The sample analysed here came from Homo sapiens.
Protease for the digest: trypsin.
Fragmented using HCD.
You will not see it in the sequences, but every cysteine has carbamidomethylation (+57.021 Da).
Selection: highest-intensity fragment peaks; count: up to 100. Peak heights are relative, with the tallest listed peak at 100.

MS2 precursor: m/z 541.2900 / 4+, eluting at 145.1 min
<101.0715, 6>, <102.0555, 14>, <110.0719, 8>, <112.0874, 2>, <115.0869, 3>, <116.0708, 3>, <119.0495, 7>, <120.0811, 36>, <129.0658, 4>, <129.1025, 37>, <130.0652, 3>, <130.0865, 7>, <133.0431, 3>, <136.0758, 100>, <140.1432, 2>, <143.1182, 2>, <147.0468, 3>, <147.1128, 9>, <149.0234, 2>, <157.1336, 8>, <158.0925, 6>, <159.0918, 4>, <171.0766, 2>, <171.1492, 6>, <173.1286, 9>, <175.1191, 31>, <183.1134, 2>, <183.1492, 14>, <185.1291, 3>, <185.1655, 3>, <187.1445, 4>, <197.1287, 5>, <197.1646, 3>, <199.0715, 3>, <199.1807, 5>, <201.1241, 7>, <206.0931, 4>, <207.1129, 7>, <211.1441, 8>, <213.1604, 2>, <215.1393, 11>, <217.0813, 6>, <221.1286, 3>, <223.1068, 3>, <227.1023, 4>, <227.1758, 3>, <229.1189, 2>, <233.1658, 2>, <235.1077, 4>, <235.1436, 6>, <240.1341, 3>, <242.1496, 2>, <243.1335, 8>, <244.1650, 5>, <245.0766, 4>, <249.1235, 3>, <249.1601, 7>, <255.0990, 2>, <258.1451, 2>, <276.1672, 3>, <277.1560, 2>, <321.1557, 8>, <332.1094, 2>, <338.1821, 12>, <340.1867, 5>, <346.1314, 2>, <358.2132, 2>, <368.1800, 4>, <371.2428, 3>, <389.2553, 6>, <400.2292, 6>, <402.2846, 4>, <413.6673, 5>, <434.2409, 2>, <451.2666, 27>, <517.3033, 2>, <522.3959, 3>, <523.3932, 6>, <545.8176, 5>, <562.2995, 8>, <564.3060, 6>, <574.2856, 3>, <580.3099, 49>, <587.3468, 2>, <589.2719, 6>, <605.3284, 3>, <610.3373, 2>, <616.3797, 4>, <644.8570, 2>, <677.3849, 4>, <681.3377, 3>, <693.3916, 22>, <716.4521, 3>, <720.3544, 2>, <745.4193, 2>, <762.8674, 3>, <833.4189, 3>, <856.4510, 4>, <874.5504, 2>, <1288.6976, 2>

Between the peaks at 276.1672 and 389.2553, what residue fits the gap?
They sit 113.0881 apart, and that matches leucine or isoleucine (L/I) (residue mass 113.0841).

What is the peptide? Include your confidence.
KFIKPIFTDESYLELYR (confidence 0.90)

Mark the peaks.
[(102.0555, "Imm-E"), (112.0874, "Imm-R-NH3"), (120.0811, "Imm-F"), (136.0758, "Imm-Y"), (158.0925, "y1-NH3"), (175.1191, "y1"), (183.1492, "int PI-CO"), (199.0715, "int TD-H2O"), (211.1441, "int PI"), (215.1393, "int LE-CO"), (217.0813, "int TD"), (221.1286, "int FT-CO"), (243.1335, "int LE"), (245.0766, "int DE"), (249.1235, "int FT"), (249.1601, "int YL-CO"), (276.1672, "b2"), (277.1560, "int YL"), (321.1557, "y2-NH3"), (332.1094, "int DES"), (338.1821, "y2"), (358.2132, "int PIF"), (371.2428, "b3-H2O"), (389.2553, "b3"), (434.2409, "y3-NH3"), (451.2666, "y3"), (545.8176, "b9++"), (562.2995, "y4-H2O"), (574.2856, "int PIFTD"), (580.3099, "y4"), (610.3373, "b10++"), (644.8570, "b11-H2O++"), (693.3916, "y5"), (856.4510, "y6"), (874.5504, "b7"), (1288.6976, "b11-H2O")]

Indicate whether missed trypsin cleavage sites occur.
1 left uncut: after K1.

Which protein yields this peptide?
Exosome complex component 10 (EXOSC10, Q01780), residues 480 to 496.

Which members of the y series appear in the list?
y1, y2, y3, y4, y5 and y6.

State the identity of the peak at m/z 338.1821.
Ion: y2. m/z: 338.1821. Corresponds to the last 2 residues (YR), charge 1+.